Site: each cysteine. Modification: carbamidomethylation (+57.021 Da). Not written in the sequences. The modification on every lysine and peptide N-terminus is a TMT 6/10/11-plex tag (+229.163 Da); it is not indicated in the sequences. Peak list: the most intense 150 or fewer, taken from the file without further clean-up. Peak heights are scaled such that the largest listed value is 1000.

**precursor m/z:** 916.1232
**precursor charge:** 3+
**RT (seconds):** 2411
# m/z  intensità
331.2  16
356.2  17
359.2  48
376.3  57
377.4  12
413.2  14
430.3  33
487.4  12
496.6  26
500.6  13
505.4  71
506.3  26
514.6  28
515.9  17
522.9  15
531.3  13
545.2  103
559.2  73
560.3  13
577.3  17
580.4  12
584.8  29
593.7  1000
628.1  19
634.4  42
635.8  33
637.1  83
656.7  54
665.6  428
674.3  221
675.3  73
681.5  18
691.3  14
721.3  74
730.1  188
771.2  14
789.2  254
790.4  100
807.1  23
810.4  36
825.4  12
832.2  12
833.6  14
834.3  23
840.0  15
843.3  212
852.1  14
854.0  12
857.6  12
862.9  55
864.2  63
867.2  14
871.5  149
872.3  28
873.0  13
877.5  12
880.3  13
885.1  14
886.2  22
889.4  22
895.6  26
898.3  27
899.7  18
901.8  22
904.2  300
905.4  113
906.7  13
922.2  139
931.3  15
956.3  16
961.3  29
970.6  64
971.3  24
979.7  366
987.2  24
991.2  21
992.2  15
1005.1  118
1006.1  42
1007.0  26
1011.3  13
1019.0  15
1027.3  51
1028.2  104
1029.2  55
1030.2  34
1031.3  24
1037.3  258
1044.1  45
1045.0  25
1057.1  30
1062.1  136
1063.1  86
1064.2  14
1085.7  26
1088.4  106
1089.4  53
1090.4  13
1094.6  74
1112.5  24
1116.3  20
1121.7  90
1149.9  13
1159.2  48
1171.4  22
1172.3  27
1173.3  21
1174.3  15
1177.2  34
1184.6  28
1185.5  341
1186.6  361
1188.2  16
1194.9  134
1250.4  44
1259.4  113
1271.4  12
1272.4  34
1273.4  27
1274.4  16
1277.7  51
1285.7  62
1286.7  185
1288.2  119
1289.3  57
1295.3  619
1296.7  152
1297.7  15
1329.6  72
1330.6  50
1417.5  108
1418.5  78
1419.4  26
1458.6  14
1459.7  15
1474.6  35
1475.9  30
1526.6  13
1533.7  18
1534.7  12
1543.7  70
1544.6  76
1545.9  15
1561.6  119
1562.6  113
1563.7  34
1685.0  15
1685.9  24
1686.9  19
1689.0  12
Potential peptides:
- EAEDDDTGPEEGSPPKEEK, probability 99%
Calculated monoisotopic mass: 2745.3437 Da; Mass error: +1.5 ppm; Cleavages seen: 15 of 18; Source protein: Trans-Golgi network integral membrane protein 2 (TGOLN2, O43493); Residues: 325-343; Measured neutral mass: 2745.348 Da
Ions assigned: 376.3 = y1+; 377.4 = y1+ iso1; 505.4 = y2+; 506.3 = y2+ iso1; 545.2 = y5++; 559.2 = b3+; 560.3 = b3+ iso1; 593.7 = y6++; 634.4 = y3+; 637.1 = y7++; 665.6 = y8++; 674.3 = b4+; 675.3 = b4+ iso1; 730.1 = y9++ or y16+++; 789.2 = b5+; 790.4 = b5+ iso1; 843.3 = y11++; 871.5 = y12++; 886.2 = b6-H2O+; 904.2 = b6+; 905.4 = b6+ iso1; 922.2 = y13++; 979.7 = y14++; 987.2 = b7-H2O+; 1005.1 = b7+; 1006.1 = b7+ iso1; 1028.2 = y15-H2O++ or y15-NH3++; 1037.3 = y15++; 1057.1 = b16++; 1062.1 = b8+; 1063.1 = b8+ iso1; 1088.4 = y5+; 1089.4 = y5+ iso1; 1094.6 = y16++; 1121.7 = b17++; 1185.5 = y6+; 1194.9 = y18++; 1288.2 = b10+; 1289.3 = b10+ iso1; 1329.6 = y8+; 1330.6 = y8+ iso1; 1417.5 = b11+; 1418.5 = b11+ iso1; 1474.6 = b12+; 1561.6 = b13+; 1562.6 = b13+ iso1

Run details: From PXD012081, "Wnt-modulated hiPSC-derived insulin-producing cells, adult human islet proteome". The biological source of the sample is Homo sapiens. Conditions of this sample: run type: fraction series; material: hiPSC-derived pancreatic endocrine cells and adult pancreatic islets (mixed in TMT pool); extract: basic pH reversed-phase peptide fraction. The digest was prepared with trypsin. Data were collected with CID fragmentation on Orbitrap Fusion. Fragment masses are of low resolution, good to about 0.5 m/z.